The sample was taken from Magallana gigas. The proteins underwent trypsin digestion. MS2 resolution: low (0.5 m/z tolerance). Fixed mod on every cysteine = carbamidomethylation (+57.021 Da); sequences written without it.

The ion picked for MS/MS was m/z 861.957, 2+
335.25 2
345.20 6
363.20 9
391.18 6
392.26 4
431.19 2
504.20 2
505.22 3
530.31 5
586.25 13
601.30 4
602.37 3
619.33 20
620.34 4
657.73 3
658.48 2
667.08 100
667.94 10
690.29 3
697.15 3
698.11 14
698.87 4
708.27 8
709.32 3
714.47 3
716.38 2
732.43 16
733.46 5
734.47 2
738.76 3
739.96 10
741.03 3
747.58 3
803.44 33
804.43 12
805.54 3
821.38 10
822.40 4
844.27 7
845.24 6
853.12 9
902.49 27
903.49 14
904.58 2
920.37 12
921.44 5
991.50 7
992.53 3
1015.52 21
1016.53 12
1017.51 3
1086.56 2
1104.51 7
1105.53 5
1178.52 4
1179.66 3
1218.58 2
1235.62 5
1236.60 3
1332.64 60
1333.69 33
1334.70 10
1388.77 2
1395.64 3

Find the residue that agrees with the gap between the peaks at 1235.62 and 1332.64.
Spacing 97.02 -> proline (P), residue mass 97.05.

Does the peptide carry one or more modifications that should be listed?
The answer is no.

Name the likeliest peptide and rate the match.
1. ADGFPGYLVAINLGTSK - 99%

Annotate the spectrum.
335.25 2 y_3
345.20 6 none
363.20 9 a_4
391.18 6 b_4
392.26 4 none
431.19 2 none
504.20 2 none
505.22 3 y_5
530.31 5 none
586.25 13 none
601.30 4 y_6-H2O
602.37 3 none
619.33 20 y_6
620.34 4 y_6 M+1
657.73 3 none
658.48 2 none
667.08 100 y_13++
667.94 10 none
690.29 3 b_7-H2O
697.15 3 none
698.11 14 none
698.87 4 none
708.27 8 b_7
709.32 3 b_7 M+1
714.47 3 y_7-H2O
716.38 2 none
732.43 16 y_7
733.46 5 y_7 M+1
734.47 2 none
738.76 3 none
739.96 10 none
741.03 3 none
747.58 3 none
803.44 33 y_8
804.43 12 y_8 M+1
805.54 3 none
821.38 10 b_8
822.40 4 b_8 M+1
844.27 7 none
845.24 6 none
853.12 9 p-H2O++
902.49 27 y_9
903.49 14 y_9 M+1
904.58 2 none
920.37 12 b_9
921.44 5 b_9 M+1
991.50 7 b_10
992.53 3 b_10 M+1
1015.52 21 y_10
1016.53 12 y_10 M+1
1017.51 3 none
1086.56 2 b_11-H2O
1104.51 7 b_11
1105.53 5 b_11 M+1
1178.52 4 none
1179.66 3 none
1218.58 2 b_12
1235.62 5 y_12
1236.60 3 y_12 M+1
1332.64 60 y_13
1333.69 33 y_13 M+1
1334.70 10 none
1388.77 2 b_14
1395.64 3 none

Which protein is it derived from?
Glycosyl hydrolase family 13 catalytic domain-containing protein (A0A8W8I6P1), residues 594 to 610; number of other genes with the same peptide: 7.

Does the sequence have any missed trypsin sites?
Zero.

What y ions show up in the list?
y3, y5, y6, y7, y8, y9, y10, y12 and y13.